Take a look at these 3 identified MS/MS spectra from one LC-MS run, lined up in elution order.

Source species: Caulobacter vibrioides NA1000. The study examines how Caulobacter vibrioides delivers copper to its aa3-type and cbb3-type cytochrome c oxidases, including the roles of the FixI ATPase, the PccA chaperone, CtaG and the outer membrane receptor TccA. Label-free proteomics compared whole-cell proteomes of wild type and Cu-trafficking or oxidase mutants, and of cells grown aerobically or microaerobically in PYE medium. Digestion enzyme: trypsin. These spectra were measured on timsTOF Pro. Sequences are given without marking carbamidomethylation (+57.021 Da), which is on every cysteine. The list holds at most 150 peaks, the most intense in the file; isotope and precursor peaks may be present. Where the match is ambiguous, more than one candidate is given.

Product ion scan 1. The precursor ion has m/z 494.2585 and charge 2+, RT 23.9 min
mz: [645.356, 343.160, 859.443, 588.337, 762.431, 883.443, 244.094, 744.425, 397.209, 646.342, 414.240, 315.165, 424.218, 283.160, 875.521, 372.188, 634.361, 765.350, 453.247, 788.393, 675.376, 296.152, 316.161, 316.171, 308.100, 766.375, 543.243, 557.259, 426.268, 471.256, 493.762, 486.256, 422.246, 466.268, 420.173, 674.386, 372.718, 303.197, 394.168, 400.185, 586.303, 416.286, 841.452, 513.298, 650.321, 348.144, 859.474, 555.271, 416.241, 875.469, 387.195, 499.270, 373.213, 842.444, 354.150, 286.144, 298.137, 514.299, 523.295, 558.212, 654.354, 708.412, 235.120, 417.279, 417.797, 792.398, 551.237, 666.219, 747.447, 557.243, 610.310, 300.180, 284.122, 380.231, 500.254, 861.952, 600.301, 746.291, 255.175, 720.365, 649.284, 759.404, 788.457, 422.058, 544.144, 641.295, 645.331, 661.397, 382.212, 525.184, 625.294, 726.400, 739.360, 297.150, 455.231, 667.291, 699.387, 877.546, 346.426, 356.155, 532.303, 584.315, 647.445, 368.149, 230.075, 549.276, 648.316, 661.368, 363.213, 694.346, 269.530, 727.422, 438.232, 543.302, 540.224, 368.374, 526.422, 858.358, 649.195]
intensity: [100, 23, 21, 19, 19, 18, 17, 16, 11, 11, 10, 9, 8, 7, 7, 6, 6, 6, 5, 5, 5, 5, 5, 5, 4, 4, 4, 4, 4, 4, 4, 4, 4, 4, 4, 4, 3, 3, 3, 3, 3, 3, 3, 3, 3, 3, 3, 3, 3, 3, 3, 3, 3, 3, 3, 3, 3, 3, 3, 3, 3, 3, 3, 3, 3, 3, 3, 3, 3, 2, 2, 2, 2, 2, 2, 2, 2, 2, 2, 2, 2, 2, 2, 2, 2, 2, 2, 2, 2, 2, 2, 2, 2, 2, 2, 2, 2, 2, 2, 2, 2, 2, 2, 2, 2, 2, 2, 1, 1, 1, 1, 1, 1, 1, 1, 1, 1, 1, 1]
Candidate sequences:
1) GADVGGDLVGK (very high)
Theoretical neutral mass: 986.5033 Da
Protein: K(+)-insensitive pyrophosphate-energized proton pump (hppA, Q9A8J0)
Observed mass: 986.502 Da
Residues whose order the peaks leave open: G1-A2, G6-D7, V9-K11
Peaks accounted for: 230.075 (internal-GGD), 244.094 (b3), 303.197 (y3), 315.165 (a4), 343.160 (b4), 372.188 (a5), 372.718 (y8 2+), 400.185 (b5), 416.286 (y4), 513.298 (y5-H2O), 588.337 (y6), 645.356 (y7), 726.400 (y8-H2O), 744.425 (y8), 766.375 (b9-H2O), 841.452 (y9-H2O), 859.443 (y9)

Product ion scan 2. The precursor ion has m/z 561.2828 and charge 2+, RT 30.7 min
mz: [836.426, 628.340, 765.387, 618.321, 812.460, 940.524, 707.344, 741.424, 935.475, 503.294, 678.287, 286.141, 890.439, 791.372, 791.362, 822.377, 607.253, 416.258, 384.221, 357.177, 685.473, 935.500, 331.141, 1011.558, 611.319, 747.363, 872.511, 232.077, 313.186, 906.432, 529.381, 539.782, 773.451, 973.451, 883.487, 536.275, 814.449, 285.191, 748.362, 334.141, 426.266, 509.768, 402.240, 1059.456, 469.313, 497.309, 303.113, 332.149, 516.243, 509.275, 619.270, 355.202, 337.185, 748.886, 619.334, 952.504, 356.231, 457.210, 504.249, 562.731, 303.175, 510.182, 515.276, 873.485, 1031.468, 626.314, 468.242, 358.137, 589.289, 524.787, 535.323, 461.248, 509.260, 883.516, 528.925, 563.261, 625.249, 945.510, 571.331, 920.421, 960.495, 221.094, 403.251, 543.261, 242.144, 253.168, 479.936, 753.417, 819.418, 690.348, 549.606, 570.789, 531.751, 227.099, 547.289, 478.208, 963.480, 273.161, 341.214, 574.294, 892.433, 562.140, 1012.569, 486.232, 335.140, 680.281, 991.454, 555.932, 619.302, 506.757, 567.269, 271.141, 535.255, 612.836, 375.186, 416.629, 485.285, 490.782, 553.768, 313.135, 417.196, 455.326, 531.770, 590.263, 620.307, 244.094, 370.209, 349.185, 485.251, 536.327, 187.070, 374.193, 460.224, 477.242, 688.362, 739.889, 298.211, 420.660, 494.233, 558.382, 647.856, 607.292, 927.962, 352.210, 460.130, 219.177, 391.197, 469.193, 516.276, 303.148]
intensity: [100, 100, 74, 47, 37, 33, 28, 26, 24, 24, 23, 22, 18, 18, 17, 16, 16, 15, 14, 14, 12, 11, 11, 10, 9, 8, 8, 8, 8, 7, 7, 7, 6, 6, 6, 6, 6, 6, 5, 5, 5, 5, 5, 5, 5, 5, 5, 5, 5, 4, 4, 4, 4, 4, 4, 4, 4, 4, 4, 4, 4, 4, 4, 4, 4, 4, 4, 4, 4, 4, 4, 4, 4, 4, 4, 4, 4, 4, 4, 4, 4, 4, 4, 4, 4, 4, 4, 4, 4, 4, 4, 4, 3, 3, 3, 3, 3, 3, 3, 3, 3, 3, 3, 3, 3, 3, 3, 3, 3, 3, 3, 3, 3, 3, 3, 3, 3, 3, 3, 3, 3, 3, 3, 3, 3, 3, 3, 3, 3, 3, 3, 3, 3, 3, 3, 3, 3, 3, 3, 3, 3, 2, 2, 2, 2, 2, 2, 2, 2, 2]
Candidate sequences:
1) DAVAFDTVAGR (very high)
Theoretical neutral mass: 1120.5513 Da
Protein: Diaminopimelate epimerase (dapF, B8GVW2)
Observed mass: 1120.551 Da
Residues whose order the peaks leave open: D1-A2, G10-R11
Peaks accounted for: 187.070 (b2), 286.141 (b3), 303.175 (y3), 334.141 (internal-AFD), 357.177 (b4), 374.193 (y7-H2O 2+), 402.240 (y4), 468.242 (y9 2+), 485.285 (y5-H2O), 486.232 (b5-H2O), 503.294 (y5), 504.249 (b5), 618.321 (y6), 619.270 (b6), 765.387 (y7), 836.426 (y8), 890.439 (b9), 935.500 (y9)

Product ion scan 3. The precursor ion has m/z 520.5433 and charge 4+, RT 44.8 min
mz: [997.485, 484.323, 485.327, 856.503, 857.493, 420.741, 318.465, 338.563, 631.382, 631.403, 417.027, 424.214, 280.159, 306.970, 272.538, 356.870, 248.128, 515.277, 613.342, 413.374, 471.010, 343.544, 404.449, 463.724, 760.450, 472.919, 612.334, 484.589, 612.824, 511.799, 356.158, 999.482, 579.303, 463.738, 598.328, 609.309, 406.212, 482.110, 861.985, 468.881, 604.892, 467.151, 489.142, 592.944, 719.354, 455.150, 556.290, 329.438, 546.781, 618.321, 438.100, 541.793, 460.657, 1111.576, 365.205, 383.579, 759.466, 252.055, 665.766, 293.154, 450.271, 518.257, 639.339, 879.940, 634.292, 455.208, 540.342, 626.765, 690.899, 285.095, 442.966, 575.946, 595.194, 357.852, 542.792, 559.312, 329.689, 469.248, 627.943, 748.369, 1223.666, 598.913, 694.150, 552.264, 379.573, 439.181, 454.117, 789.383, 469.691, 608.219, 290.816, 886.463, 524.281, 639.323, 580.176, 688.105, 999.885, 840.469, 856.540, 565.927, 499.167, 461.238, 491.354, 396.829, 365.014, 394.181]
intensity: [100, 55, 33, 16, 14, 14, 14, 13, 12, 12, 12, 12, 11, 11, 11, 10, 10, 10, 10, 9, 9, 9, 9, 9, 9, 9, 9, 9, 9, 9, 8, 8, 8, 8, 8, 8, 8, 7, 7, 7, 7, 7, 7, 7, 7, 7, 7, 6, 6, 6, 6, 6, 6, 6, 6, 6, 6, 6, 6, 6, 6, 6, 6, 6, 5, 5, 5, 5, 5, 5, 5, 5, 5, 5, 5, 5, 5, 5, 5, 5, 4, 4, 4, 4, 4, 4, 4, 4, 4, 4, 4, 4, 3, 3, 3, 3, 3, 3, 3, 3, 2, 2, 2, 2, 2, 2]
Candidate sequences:
1) AHRPPPPEDLIPQFPLVR (high)
Theoretical neutral mass: 2078.1425 Da
Protein: DNA polymerase I (polA, A0A0H3CCK5)
Observed mass: 2078.144 Da
Residues whose order the peaks leave open: A1-R3, P6-D9, P15-R18
Peaks accounted for: 280.159 (b5 2+), 365.205 (b3), 439.181 (internal-PPED), 484.323 (y4), 485.327 (y4 M+1), 546.781 (b10-H2O 2+), 552.264 (internal-PPEDL), 559.312 (b5), 612.334 (b11 2+), 631.382 (y5), 639.339 (b6-NH3), 759.466 (y6), 856.503 (y7), 997.485 (b9), 1223.666 (b11)